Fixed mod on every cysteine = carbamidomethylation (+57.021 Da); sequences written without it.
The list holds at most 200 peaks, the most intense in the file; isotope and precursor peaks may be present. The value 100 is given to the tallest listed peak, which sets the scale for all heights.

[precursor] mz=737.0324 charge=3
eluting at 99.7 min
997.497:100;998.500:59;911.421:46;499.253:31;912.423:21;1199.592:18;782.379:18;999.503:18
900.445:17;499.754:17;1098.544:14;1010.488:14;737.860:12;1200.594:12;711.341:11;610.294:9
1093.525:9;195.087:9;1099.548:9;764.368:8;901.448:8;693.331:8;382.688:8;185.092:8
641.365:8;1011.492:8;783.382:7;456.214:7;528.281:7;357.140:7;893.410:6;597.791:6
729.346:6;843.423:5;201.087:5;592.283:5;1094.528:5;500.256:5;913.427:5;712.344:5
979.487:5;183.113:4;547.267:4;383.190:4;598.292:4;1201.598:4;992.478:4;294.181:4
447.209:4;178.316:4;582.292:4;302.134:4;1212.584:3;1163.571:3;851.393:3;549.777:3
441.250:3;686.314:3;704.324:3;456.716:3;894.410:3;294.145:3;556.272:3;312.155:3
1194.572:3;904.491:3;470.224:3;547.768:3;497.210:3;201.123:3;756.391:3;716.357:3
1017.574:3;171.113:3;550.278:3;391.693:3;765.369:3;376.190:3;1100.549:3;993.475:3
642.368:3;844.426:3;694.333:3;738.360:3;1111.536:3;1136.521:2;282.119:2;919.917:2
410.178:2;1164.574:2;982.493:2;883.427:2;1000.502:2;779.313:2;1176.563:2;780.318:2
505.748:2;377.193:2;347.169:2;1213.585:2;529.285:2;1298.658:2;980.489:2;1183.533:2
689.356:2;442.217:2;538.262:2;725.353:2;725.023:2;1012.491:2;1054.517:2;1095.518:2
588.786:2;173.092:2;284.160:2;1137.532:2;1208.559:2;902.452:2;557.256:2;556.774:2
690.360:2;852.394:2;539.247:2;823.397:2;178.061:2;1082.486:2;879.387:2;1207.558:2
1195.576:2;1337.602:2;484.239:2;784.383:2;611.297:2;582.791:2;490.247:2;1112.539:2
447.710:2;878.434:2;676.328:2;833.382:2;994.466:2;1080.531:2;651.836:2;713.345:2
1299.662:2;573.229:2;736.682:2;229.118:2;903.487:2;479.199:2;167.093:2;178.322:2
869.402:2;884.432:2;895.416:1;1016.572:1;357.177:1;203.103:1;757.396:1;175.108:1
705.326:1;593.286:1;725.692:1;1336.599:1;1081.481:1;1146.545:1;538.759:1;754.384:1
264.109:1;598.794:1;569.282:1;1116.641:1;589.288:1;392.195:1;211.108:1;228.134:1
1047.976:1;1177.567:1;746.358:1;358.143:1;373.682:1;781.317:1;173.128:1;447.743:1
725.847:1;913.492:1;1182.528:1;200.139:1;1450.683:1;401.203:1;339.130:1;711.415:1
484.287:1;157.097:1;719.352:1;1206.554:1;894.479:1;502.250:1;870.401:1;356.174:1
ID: GHSQSLTAEVTTPGSDLSFFK [0.99]
PTMs: none
Molecular formula: C97H149N25O34
Precursor mass error: +2.5 ppm
Cleavages seen: 18 of 20
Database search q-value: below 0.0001
Neutral mass: 2208.075 Da
Order not fixed by the main ion series: G1-H2, F20-K21
Fragment annotation: 167.093 -> a2 | 173.092 -> int TA | 173.128 -> int SL-CO | 175.108 -> int TT-CO | 183.113 -> int SL-H2O | 185.092 -> int TT-H2O | 195.087 -> b2 | 201.087 -> int AE | 201.123 -> int SL | 203.103 -> int TT | 211.108 -> int EV-H2O | 229.118 -> int EV | 264.109 -> b3-H2O | 282.119 -> b3 | 294.181 -> y2 | 302.134 -> int TAE | 347.169 -> b7-H2O 2+ | 356.174 -> b7 2+ | 357.140 -> int PGSD | 357.177 -> int TTPG | 358.143 -> int PGSD iso1 | 382.688 -> b8-H2O 2+ | 383.190 -> b8-H2O 2+ iso1 | 391.693 -> b8 2+ | 392.195 -> b8 2+ iso1 | 401.203 -> int TAEV | 410.178 -> b4 | 441.250 -> y3 | 442.217 -> y8-NH3 2+ | 447.209 -> b9-H2O 2+ | 447.710 -> b9-H2O 2+ iso1 | 456.214 -> b9 2+ | 456.716 -> b9 2+ iso1 | 470.224 -> int PGSDL | 479.199 -> b5-H2O | 490.247 -> y9-H2O 2+ | 497.210 -> b5 | 499.253 -> y9 2+ | 499.754 -> y9 2+ iso1 | 500.256 -> y9 2+ iso2 | 505.748 -> b10 2+ | 528.281 -> y4 | 529.285 -> y4 iso1 | 547.267 -> b11-H2O 2+ | 547.768 -> b11-H2O 2+ iso1 | 549.777 -> y10 2+ | 550.278 -> y10 2+ iso1 | 556.272 -> b11 2+ | 556.774 -> b11 2+ iso1 | 557.256 -> int PGSDLS | 592.283 -> b6-H2O | 593.286 -> b6-H2O iso1 | 597.791 -> b12-H2O 2+ | 598.292 -> b12-H2O 2+ iso1 | 598.794 -> b12-H2O 2+ iso2 | 610.294 -> b6 | 611.297 -> b6 iso1 | 641.365 -> y5 | 642.368 -> y5 iso1 | 693.331 -> b7-H2O | 694.333 -> b7-H2O iso1 | 711.341 -> b7 | 712.344 -> b7 iso1 | 713.345 -> b7 iso2 | 754.384 -> a8 | 756.391 -> y6 | 757.396 -> y6 iso1 | 764.368 -> b8-H2O | 765.369 -> b8-H2O iso1 | 782.379 -> b8 | 783.382 -> b8 iso1 | 784.383 -> b8 iso2 | 843.423 -> y7 | 844.426 -> y7 iso1 | 883.427 -> y8-NH3 | 884.432 -> y8-NH3 iso1 | 893.410 -> b9-H2O | 894.410 -> b9-H2O iso1 | 895.416 -> b9-H2O iso2 | 900.445 -> y8 | 901.448 -> y8 iso1 | 902.452 -> y8 iso2 | 911.421 -> b9 | 912.423 -> b9 iso1 | 913.427 -> b9 iso2 | 979.487 -> y9-H2O | 980.489 -> y9-H2O iso1 | 982.493 -> a10 | 992.478 -> b10-H2O | 993.475 -> b10-H2O iso1 | 997.497 -> y9 | 998.500 -> y9 iso1 | 999.503 -> y9 iso2 | 1000.502 -> y9 iso3 | 1010.488 -> b10 | 1011.492 -> b10 iso1 | 1012.491 -> b10 iso2 | 1080.531 -> y10-H2O | 1093.525 -> b11-H2O | 1094.528 -> b11-H2O iso1 | 1098.544 -> y10 | 1099.548 -> y10 iso1 | 1100.549 -> y10 iso2 | 1111.536 -> b11 | 1112.539 -> b11 iso1 | 1194.572 -> b12-H2O | 1195.576 -> b12-H2O iso1 | 1199.592 -> y11 | 1200.594 -> y11 iso1 | 1201.598 -> y11 iso2 | 1212.584 -> b12 | 1213.585 -> b12 iso1 | 1298.658 -> y12 | 1299.662 -> y12 iso1

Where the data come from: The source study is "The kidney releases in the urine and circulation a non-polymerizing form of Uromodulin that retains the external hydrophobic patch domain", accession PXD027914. Conditions of this sample: organism: Homo sapiens; method: Orbitrap Fusion Lumos, trypsin digest, EThcD. The digestion used trypsin. Method used for fragmentation: HCD.